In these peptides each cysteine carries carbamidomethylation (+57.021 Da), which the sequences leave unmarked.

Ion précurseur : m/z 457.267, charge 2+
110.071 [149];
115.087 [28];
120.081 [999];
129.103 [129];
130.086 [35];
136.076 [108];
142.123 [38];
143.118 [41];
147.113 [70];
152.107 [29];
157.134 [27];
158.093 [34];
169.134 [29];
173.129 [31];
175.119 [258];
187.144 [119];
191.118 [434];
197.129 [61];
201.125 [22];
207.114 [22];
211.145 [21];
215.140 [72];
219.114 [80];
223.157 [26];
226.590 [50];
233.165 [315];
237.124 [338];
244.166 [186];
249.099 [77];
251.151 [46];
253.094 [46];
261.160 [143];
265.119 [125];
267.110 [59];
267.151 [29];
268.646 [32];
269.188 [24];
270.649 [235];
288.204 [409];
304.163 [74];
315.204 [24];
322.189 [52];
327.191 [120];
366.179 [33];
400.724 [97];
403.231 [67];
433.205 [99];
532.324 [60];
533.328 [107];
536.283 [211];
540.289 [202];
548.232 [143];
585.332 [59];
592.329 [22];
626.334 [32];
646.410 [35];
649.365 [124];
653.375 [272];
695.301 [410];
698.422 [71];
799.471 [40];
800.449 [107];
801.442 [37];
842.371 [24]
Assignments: 175.119 is y1 +R, 288.204 is y2 +I, 403.231 is y3 +D, 540.289 is y4 +H, 270.649 is y4²⁺, 653.375 is y5 +L, 327.191 is y5²⁺, 800.449 is y6 +F, 400.724 is y6²⁺, 261.160 is b2 +LF, 626.334 is b5 +LHD, 158.093 is y1-NH3, 233.165 is a2, 223.157 is internal LH-CO, 251.151 is internal LH, 253.094 is internal HD, 366.179 is internal LHD, 110.071 is imm. H, 120.081 is imm. F
Best hit: LFLHDIR (secure)
Modifications: none; Theoretical neutral mass: 912.5181 Da; Explained intensity: 48%; Measured neutral mass: 912.519 Da
Likely also present: AFFDEER (2+, m/z 457.21): 219.114 is b2, 304.163 is y2, 433.205 is y3, 548.232 is y4, 695.301 is y5, 842.371 is y6

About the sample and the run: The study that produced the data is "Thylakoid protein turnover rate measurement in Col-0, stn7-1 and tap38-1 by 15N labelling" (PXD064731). Source organism: Arabidopsis thaliana. The study asks how state transitions affect thylakoid protein turnover in Arabidopsis. In vivo 15N labelling was used to measure turnover rates in wild type Col-0 and in stn7-1 and tap38-1 knockout mutants, which are locked in State I and State II respectively. Only two wild-type runs, at labelling time points T0 and T1, are present here. The sample: strain: Col-0; genotype: wild type; treatment: 15N metabolic labelling. The protease here was trypsin. Instrument: Orbitrap Exploris 240 (fragmentation by HCD).